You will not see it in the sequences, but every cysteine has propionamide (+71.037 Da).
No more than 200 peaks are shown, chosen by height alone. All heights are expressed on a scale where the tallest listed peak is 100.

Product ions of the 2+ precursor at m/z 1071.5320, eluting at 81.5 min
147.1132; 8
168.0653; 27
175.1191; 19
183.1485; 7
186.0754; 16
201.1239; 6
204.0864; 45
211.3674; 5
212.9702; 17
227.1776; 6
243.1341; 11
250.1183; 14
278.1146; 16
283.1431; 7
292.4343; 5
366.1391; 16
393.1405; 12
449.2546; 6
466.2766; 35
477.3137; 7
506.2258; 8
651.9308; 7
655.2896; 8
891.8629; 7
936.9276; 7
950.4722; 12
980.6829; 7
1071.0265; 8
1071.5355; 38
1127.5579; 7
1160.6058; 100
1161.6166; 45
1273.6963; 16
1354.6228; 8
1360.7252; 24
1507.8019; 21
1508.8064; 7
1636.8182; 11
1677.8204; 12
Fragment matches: y1 (175.1191); y4 (466.2766); y8 (950.4722); y10 (1160.6058); y11 (1273.6963); y12 (1360.7252); y13 (1507.8019); y14 (1636.8182); b2 (278.1146); b3 (393.1405); b4 (506.2258); y4-NH3 (449.2546); a2 (250.1183); parent^2 (1071.5355); int. SL (201.1239); int. LE (243.1341); y10 13C (1161.6166); y13 13C (1508.8064)
Hits:
1. NYDLEFSLPLGTYYPPPR | almost certain
Mods: none | Formula: C102H144N22O29 | Error: +1.2 ppm | Share of listed intensity explained: 63% | Bond coverage: 10 of 17 | Species: Bos taurus | Neutral mass: 2141.049 Da | Residues whose order the peaks leave open: N1-Y2, P9-L10, G11-Y14

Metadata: The sample originates from Bos taurus. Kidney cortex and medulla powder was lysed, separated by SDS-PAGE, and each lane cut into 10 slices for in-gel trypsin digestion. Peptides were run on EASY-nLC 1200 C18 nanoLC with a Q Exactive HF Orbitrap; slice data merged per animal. Experimental condition: strain: German Holstein; material: kidney cortex and medulla; medium: total mixed ration, 15% crude protein. The protease used was trypsin. Measured on Q Exactive HF.